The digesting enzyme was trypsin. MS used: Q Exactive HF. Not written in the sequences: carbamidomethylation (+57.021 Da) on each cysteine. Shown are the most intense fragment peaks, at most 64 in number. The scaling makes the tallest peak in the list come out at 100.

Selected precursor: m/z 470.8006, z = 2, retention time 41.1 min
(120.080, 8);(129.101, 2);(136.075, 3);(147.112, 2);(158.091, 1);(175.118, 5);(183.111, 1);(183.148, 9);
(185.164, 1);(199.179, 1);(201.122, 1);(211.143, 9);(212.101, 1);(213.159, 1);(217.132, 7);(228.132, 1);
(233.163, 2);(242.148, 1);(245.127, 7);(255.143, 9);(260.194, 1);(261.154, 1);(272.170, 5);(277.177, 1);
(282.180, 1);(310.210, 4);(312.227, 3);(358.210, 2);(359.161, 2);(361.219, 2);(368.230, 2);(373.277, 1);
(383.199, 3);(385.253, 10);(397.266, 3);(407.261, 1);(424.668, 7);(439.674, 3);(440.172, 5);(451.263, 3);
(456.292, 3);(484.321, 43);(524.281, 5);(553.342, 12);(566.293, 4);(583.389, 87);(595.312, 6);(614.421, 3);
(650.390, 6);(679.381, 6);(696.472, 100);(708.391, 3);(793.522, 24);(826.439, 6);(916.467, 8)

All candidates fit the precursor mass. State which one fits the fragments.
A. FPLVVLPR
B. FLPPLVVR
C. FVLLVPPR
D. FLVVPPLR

Answer: A
Counting the matched b and y ions gives 10 for A, 5 for B, 4 for C and 4 for D.

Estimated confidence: very high, 99%
Matched peaks:
y1 175.118
y2 272.170
y3 385.253
y4 484.321
y5 583.389
y6 696.472
y7 793.522
y7^2+ 397.266
b2 245.127
b3 358.210
y1-NH3 158.091
y2-NH3 255.143
y3-NH3 368.230
a2 217.132
int PL-CO 183.148
int LV-CO 185.164
int PL 211.143
int LV 213.159
int PLV 310.210
int LVV 312.227
Imm-F 120.080